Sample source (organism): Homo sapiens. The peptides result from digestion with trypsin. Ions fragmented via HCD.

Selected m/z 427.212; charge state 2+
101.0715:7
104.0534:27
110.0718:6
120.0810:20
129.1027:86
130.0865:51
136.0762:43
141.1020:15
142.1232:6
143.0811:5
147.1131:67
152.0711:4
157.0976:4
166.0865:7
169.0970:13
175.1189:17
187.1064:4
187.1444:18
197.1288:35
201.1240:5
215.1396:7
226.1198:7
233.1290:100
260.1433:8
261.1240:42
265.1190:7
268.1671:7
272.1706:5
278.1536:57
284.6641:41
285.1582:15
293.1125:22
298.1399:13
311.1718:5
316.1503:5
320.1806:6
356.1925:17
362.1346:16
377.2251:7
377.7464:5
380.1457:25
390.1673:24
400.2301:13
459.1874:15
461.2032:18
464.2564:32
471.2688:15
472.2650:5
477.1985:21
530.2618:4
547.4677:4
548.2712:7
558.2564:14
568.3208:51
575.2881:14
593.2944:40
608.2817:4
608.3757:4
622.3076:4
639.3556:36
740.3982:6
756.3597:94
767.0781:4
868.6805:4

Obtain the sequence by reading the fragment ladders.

From precursor m/z 427.212 and charge 2+, the neutral mass comes to 852.409 Da.

Series: y; read from: C-terminus; start: water plus a proton (19.018):
y1 147.1131: +128.0953 = K
y2 278.1536: +131.0405 = M
y3 377.2251: +99.0715 = V
y4 464.2564: +87.0313 = S
y5 593.2944: +129.0380 = E
y6 756.3597: +163.0653 = Y
Going from the last y ion to the whole peptide (MH+): 97.06 = P

Reading from the N-terminal end, the b series starts at a proton (1.007):
b2 261.1240: +260.1167 = a mass that would fit L/I + M(+15.99), or P + Y
b3 390.1673: +129.0433 = E
b4 477.1985: +87.0312 = S
Interval from the last b ion to the full peptide (MH+ less H2O): 358.21 = an open gap

The peptide matched here is PYESVMK; its mass is calculated as 852.405 Da.

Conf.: confident
Peak annotations: 147.11 -> y1, 278.15 -> y2, 377.23 -> y3, 464.26 -> y4, 593.29 -> y5, 756.36 -> y6, 261.12 -> b2, 390.17 -> b3, 477.20 -> b4, 129.10 -> y1-H2O, 130.09 -> y1-NH3, 260.14 -> y2-H2O, 575.29 -> y5-H2O, 459.19 -> b4-H2O, 558.26 -> b5-H2O, 233.13 -> a2, 169.10 -> internal SV-H2O, 187.11 -> internal SV, 265.12 -> internal YE-CO, 293.11 -> internal YE, 298.14 -> internal ESV-H2O, 316.15 -> internal ESV, 362.13 -> internal YES-H2O, 380.15 -> internal YES, 104.05 -> M immonium, 136.08 -> Y immonium